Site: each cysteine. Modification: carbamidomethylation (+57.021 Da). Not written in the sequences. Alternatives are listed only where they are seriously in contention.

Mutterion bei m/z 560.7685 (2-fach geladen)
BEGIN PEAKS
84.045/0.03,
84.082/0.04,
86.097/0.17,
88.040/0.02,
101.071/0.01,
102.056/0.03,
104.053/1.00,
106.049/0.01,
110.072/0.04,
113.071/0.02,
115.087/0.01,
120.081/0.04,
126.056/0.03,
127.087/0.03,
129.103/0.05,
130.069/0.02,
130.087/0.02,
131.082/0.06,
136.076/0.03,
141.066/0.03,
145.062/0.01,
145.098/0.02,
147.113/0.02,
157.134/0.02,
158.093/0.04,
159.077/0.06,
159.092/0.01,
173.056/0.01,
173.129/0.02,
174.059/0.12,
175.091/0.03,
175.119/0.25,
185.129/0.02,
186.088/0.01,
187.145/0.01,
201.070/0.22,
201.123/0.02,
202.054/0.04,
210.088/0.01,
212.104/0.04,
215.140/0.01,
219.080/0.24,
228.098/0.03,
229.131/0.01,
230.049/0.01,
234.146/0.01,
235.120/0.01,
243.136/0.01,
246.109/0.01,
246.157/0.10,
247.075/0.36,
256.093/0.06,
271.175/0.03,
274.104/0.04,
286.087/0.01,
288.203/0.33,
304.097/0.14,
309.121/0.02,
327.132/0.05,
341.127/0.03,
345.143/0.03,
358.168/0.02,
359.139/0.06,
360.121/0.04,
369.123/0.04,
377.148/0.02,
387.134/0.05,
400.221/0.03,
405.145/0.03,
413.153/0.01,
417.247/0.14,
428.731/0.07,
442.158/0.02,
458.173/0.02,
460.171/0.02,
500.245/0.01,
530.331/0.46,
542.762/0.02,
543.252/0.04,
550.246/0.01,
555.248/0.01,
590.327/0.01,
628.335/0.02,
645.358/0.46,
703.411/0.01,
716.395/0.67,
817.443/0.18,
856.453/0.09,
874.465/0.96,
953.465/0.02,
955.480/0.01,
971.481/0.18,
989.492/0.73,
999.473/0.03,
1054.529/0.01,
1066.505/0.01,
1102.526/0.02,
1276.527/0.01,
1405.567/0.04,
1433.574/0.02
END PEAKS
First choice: MDGTADIEIR (prob. 0.99)
Formula: C45H77N13O18S | Calculated monoisotopic mass: 1119.5230 Da | Backbone bonds with an ion: 9 of 9 | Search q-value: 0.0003 | Protein match: Phosphoheptose isomerase (lpcA, A0A157J8X1) | Location: 152-161 | Measured neutral mass: 1119.522 Da | Stretches of unproven order: none
Fragment ions: 84.05 is immonium E-H2O; 86.10 is immonium L/I; 88.04 is immonium D; 102.06 is immonium E; 104.05 is immonium M; 131.08 is int GT-CO; 141.07 is int GT-H2O; 145.06 is int DG-CO; 158.09 is y_1-NH3; 159.08 is int GT; 173.06 is int DG; 175.12 is y_1; 215.14 is int IE-CO; 219.08 is a_2; 243.14 is int IE; 247.08 is b_2; 256.09 is int DGT-H2O; 271.18 is y_2-NH3; 274.10 is int DGT; 286.09 is b_3-H2O; 288.20 is y_2; 304.10 is b_3; 345.14 is int DGTA; 377.15 is a_4; 387.13 is b_4-H2O; 400.22 is y_3-NH3; 405.15 is b_4; 417.25 is y_3; 428.73 is y_8-H2O++; 458.17 is b_5-H2O; 530.33 is y_4; 628.34 is y_5-NH3; 645.36 is y_5; 716.40 is y_6; 817.44 is y_7; 856.45 is y_8-H2O; 874.47 is y_8; 971.48 is y_9-H2O; 989.49 is y_9

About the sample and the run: The analysed material came from Enterobacter cloacae. Sample details: strain: ATCC 23355; material: cell lysate; extract: streptavidin enrichment of click-labelled proteins. Digestion of the proteins employed trypsin. MS/MS acquired on Q Exactive Plus. Note that fragments of known charge are reported as if singly charged.